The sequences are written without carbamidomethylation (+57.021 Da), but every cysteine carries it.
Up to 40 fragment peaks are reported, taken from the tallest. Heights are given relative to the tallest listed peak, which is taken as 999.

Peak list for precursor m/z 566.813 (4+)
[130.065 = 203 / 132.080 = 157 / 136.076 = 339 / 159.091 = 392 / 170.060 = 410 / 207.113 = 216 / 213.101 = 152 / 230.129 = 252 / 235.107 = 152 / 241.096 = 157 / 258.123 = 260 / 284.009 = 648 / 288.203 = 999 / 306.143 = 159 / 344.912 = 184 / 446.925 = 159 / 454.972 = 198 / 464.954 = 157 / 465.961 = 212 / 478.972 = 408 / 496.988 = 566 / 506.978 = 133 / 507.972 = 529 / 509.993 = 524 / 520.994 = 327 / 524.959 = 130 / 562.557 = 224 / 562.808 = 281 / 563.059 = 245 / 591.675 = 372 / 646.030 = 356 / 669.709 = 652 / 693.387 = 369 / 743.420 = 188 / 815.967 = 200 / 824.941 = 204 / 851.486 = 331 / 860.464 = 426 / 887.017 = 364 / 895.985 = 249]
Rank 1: WAAYAAAEVLQVYRRLDIR [highly likely, 90%]
PTMs: none
Calculated mass: 2263.2226 Da
Bonds covered: 7 of 18
Source protein: NF-kappa-B inhibitor delta (NFKBID, Q8NI38)
Observed mass: 2263.223 Da
Fragment annotation: {"y2": 288.203, "y13 2+": 815.967, "y14 2+": 851.486, "y15 2+": 887.017, "y15 3+": 591.675, "y16 3+": 646.030, "y17 3+": 669.709, "y18 3+": 693.387, "b2": 258.123, "a2": 230.129, "p-NH3 4+": 562.557, "int(AY-CO)": 207.113, "int(AY)": 235.107, "int(AAY)": 306.143, "Y immonium": 136.076, "W immonium": 159.091, "p-NH3 4+ 13C": 562.808, "p-NH3 4+ 13C2": 563.059}

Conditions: Sample from Homo sapiens. The enzyme used for digestion was trypsin. Precursor fragmentation: HCD.